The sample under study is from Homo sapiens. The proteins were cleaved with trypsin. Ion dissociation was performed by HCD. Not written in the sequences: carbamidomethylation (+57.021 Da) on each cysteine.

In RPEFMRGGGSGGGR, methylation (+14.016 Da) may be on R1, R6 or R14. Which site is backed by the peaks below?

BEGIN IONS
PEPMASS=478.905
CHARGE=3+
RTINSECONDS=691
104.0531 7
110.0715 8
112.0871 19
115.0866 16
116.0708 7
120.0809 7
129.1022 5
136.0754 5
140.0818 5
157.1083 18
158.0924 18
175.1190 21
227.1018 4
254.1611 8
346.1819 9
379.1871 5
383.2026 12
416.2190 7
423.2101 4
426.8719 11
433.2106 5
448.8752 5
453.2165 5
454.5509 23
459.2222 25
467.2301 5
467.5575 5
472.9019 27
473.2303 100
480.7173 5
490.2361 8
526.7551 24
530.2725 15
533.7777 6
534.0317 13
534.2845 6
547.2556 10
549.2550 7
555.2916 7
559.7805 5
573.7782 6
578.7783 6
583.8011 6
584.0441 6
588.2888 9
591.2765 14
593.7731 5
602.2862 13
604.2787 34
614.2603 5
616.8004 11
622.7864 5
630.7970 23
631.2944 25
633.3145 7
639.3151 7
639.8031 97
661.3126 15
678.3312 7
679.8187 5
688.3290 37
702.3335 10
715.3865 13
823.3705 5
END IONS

The modification is located at R6, i.e. RPEFMR[Methyl]GGGSGGGR. On the basis of y(11)²⁺ at 526.7551, b(4) at 530.2725 and y(13)²⁺ at 639.8031, the site that fits is R6, not R1. It is R6, and not R14, that fits y(1) at 175.1190, b(12)²⁺ at 602.2862 and y(8) at 604.2787.

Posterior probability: 0.99
Assigned peaks:
immonium M 104.0531
immonium R-NH3 112.0871
immonium F 120.0809
y(1)-H2O 157.1083
y(1)-NH3 158.0924
y(1) 175.1190
int. PE 227.1018
b(2) 254.1611
y(4) 346.1819
y(9)-NH3²⁺ 379.1871
b(3) 383.2026
b(6)²⁺ 416.2190
y(13)³⁺ 426.8719
y(5) 433.2106
y(10)²⁺ 453.2165
p-H2O³⁺ 472.9019
p-NH3³⁺ 473.2303
y(6) 490.2361
y(11)²⁺ 526.7551
b(4) 530.2725
y(7) 547.2556
b(11)²⁺ 573.7782
y(12)²⁺ 591.2765
b(12)-NH3²⁺ 593.7731
b(12)²⁺ 602.2862
y(8) 604.2787
b(13)²⁺ 630.7970
y(13)-NH3²⁺ 631.2944
a(5) 633.3145
y(13)²⁺ 639.8031
b(5) 661.3126